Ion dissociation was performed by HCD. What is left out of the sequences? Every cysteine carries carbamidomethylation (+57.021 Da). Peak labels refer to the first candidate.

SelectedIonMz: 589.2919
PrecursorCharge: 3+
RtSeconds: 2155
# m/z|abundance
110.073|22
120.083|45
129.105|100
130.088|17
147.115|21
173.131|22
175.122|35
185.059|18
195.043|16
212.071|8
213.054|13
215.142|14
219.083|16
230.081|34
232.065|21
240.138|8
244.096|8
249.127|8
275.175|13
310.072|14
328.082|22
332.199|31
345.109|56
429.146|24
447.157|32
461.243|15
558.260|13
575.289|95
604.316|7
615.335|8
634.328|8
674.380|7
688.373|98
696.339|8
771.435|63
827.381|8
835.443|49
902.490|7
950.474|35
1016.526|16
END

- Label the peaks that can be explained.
  120.083 [imm. F] | 129.105 [y1-H2O] | 130.088 [y1-NH3] | 147.115 [y1] | 230.081 [internal DN] | 244.096 [internal NE] | 249.127 [internal TF] | 275.175 [y2] | 332.199 [y3] | 345.109 [internal DND] | 461.243 [y4] | 558.260 [y5-NH3] | 575.289 [y5] | 688.373 [y6] | 835.443 [y7] | 950.474 [y8]

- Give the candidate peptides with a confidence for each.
  LPTFKDNDFLNEGQK (confidence 90%)

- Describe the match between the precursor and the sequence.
  Calculated m/z: 589.2967; error: -8.1 ppm.